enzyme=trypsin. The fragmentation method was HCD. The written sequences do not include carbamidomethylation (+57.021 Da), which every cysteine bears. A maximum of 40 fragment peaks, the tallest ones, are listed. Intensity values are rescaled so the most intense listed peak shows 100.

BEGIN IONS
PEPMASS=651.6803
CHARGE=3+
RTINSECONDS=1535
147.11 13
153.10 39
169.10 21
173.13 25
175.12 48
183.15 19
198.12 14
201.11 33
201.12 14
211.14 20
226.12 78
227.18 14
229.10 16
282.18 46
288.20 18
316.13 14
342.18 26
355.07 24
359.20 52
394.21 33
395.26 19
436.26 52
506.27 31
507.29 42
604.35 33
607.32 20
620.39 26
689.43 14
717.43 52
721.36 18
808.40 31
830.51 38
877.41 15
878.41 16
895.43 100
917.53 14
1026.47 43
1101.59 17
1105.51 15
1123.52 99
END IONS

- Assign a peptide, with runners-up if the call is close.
  PLPQPALLPMSSNTFPSR (prob. 99%)

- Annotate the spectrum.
  int. PA at 169.10; y1 at 175.12; a2 at 183.15; int. PQ-CO at 198.12; int. PM-CO at 201.11; b2 at 211.14; int. PQ at 226.12; int. LL at 227.18; int. PM at 229.10; int. PAL at 282.18; int. PMS at 316.13; y3-NH3 at 342.18; y3 at 359.20; int. PQPA at 394.21; int. PALL at 395.26; b4 at 436.26; y4 at 506.27; int. PQPAL at 507.29; b6 at 604.35; y5 at 607.32; a7 at 689.43; b7 at 717.43; y6 at 721.36; y7 at 808.40; b8 at 830.51; y8-H2O at 877.41; y8-NH3 at 878.41; y8 at 895.43; y9 at 1026.47; y10-H2O at 1105.51; y10 at 1123.52

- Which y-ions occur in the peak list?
  y1, y3, y4, y5, y6, y7, y8, y9 and y10.

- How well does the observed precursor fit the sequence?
  Referenced to the computed m/z of 651.6803, the error is +0.1 ppm.

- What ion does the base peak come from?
  m/z 895.43, ion y8, the last 8 residues (SSNTFPSR), charge 1+.

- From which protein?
  Lymphocyte cytosolic protein 2 (LCP2, Q13094), residues 328 to 345.